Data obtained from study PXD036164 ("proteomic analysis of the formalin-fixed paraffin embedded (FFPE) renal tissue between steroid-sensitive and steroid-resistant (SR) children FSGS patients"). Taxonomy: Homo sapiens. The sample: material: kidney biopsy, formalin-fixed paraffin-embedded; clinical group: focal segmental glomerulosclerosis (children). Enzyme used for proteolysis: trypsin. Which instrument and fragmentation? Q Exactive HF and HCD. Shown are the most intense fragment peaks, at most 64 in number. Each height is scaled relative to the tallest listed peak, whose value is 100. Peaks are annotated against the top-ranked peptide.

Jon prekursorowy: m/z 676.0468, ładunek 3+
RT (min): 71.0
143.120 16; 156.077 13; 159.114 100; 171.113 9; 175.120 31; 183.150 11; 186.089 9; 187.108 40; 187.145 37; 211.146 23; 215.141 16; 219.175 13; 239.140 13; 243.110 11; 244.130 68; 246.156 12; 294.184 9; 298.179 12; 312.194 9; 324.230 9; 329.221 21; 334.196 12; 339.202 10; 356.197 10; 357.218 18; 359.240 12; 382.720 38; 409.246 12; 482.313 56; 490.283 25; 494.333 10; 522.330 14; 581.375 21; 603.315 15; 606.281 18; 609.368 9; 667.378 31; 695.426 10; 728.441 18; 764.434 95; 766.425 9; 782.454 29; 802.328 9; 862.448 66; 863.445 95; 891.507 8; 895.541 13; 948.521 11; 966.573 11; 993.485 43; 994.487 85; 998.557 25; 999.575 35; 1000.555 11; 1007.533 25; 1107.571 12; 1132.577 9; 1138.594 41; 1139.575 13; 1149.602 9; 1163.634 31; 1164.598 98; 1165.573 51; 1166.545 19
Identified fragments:
ion	m/z
y1 +H	156.077
y2 +S	243.110
y3 +I	356.197
y6 +PTI	667.378
y6(2+)	334.196
y7 +P	764.434
y7(2+)	382.720
b3 +SPL	298.179
b6 +LGI	581.375
b7 +F	728.441
b8 +Y	891.507
b9 +G	948.521
b11 +SN	1149.602
b11-NH3	1132.577
Call: SPLLGIFYGSNLPPTIISH (0.99)
Precursor error: +12.4 ppm
Matched intensity: 18%
Protein: Cubilin (CUBN, O60494)
Protein's organism: Homo sapiens
Peptide ends: one end was not made by the enzyme